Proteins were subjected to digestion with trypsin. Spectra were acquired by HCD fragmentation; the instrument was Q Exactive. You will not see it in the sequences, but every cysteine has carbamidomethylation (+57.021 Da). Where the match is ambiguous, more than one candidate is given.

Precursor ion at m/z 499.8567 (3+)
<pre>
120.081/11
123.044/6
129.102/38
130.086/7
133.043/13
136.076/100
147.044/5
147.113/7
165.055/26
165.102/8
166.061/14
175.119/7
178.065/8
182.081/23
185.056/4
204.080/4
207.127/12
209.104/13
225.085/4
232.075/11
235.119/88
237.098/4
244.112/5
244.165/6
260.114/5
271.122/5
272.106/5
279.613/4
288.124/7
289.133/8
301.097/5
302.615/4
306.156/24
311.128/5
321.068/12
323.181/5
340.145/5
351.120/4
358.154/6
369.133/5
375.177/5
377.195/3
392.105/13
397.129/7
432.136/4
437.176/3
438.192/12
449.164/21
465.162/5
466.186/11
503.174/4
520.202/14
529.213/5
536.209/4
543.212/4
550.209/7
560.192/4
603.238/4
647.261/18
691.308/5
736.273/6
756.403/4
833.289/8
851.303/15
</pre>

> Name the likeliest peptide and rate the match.
KCCATDDPHACY (confidence 99%)

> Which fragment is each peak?
| m/z | ion |
|---|---|
| 133.043 | imm. C(cam) |
| 136.076 | imm. Y |
| 182.081 | y1 |
| 225.085 | b3^2+ |
| 271.122 | b2-H2O |
| 272.106 | b2-NH3 |
| 289.133 | b2 |
| 302.615 | b5-NH3^2+ |
| 306.156 | PHA internal |
| 311.128 | b5^2+ |
| 369.133 | HAC internal |
| 392.105 | CCA internal |
| 432.136 | b3-NH3 |
| 449.164 | b3 |
| 466.186 | PHAC internal |
| 503.174 | b4-NH3 |
| 520.202 | b4 |
| 543.212 | b9^2+ |
| 550.209 | y4 |
| 603.238 | b5-H2O |
| 647.261 | y5 |
| 736.273 | b6 |
| 833.289 | b7-H2O |
| 851.303 | b7 |

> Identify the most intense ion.
The m/z 136.076 peak is imm. Y, meaning the immonium ion of tyrosine.

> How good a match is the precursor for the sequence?
The calculated value is m/z 499.8567, and the resulting error is 0.0 ppm.

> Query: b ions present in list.
b2, b3, b4, b5, b6, b7 and b9.